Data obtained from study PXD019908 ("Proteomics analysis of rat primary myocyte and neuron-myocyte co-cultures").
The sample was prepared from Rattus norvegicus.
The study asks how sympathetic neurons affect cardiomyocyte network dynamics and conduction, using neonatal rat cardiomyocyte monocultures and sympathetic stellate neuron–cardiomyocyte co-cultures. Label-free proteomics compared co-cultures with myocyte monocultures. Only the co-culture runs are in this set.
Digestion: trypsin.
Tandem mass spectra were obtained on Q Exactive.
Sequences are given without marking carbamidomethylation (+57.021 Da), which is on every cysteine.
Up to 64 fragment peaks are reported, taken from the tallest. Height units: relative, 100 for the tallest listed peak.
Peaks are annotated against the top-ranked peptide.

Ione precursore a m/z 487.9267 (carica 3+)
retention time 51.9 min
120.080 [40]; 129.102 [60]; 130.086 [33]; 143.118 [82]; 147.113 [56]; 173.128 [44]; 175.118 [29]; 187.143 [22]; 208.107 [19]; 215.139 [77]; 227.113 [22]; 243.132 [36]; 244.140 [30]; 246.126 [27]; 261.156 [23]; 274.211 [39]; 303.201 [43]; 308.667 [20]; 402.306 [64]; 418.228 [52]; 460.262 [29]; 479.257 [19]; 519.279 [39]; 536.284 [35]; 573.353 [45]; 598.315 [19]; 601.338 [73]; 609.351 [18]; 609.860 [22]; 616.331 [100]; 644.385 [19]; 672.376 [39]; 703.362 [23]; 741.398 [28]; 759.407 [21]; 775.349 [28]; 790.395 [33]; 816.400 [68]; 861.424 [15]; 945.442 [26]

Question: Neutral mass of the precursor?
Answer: First m/z − 1.00728, then × 3: 1460.758 Da.

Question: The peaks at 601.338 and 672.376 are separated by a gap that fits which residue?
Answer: A gap of 71.038 fits alanine (A), residue mass 71.037.

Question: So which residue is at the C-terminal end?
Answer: Lysine, symbol K.

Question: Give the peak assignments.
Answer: 147.113 [y1], 303.201 [y3], 418.228 [y4], 519.279 [y5], 616.331 [y6], 308.667 [y6++], 703.362 [y7], 790.395 [y8], 861.424 [y9], 244.140 [b2], 601.338 [b5], 672.376 [b6], 759.407 [b7], 129.102 [y1-H2O], 130.086 [y1-NH3], 598.315 [y6-H2O], 479.257 [y10-NH3++], 227.113 [b2-NH3], 741.398 [b7-H2O], 644.385 [a6], 261.156 [int FI], 120.080 [imm. F]

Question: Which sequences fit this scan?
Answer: SRPFIASSPTN[Deamidated]GVK (99%)

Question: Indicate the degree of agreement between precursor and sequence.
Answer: The calculated m/z equals 487.9281; accordingly, the error equals -2.8 ppm.